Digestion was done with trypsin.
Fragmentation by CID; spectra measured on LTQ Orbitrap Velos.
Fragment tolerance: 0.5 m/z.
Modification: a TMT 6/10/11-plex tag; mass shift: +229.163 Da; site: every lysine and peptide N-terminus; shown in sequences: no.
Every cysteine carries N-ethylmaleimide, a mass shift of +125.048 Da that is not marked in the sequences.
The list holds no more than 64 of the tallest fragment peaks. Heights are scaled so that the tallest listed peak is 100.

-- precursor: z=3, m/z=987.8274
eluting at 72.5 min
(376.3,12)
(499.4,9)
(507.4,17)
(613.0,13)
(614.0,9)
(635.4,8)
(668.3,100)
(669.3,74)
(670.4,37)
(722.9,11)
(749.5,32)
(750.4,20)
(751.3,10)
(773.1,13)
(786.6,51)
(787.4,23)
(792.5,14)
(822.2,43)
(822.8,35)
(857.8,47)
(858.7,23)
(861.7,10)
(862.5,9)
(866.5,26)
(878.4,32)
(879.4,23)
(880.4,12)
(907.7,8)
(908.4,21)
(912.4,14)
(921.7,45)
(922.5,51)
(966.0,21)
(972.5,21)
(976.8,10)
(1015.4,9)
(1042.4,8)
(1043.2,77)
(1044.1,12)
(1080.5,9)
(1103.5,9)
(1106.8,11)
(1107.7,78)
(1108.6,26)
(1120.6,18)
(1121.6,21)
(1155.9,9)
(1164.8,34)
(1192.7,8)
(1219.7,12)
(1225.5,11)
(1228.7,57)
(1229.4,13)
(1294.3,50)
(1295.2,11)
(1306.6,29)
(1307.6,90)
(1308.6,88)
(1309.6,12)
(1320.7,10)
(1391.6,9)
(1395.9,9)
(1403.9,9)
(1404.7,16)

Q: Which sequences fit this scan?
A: CRPSLPSESMEAAQELENQMK (confidence 99%)

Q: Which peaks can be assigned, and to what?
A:
376.3 → y(1)
507.4 → y(2)
635.4 → y(3)
749.5 → y(4)
878.4 → y(5)
1120.6 → y(7)
613.0 → b(8)²⁺
786.6 → b(11)²⁺
822.2 → b(12)²⁺
857.8 → b(13)²⁺
921.7 → b(14)²⁺
1042.4 → b(16)²⁺
1103.5 → y(7)-NH3
912.4 → b(14)-H2O²⁺
750.4 → y(4) isotope